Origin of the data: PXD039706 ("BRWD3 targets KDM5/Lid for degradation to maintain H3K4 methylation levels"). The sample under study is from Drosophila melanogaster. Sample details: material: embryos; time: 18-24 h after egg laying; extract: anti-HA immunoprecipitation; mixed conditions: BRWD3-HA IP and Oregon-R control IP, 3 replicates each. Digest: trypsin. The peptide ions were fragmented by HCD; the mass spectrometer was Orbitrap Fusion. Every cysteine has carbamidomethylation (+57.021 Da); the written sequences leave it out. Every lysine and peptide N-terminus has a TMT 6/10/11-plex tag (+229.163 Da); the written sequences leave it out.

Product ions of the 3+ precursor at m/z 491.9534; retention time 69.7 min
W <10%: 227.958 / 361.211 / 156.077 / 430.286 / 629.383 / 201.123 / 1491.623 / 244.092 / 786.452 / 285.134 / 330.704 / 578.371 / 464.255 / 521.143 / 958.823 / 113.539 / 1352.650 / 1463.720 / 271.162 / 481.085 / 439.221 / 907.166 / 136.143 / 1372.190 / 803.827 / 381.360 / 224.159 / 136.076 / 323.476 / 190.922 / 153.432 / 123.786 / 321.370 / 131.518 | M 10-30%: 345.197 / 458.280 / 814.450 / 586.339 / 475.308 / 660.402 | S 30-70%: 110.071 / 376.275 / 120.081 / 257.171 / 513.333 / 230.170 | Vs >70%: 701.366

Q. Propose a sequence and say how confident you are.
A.
1. DIQDLFHK (99%)

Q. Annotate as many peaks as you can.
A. Imm-H at 110.071, Imm-F at 120.081, whole tag at 230.170, int. QD at 244.092, y2++ at 257.171, int. FH at 285.134, y3++ at 330.704, b1 at 345.197, y1 at 376.275, a2 at 430.286, b2 at 458.280, y2 at 513.333, b3 at 586.339, y3 at 660.402, b4 at 701.366, a5 at 786.452, b5 at 814.450

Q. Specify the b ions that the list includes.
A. b1, b2, b3, b4 and b5.

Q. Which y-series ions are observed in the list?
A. y1, y2 and y3.

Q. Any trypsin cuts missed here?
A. Missed cleavages: none.

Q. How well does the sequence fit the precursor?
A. theoretical_mz=491.9537; error=-0.6 ppm.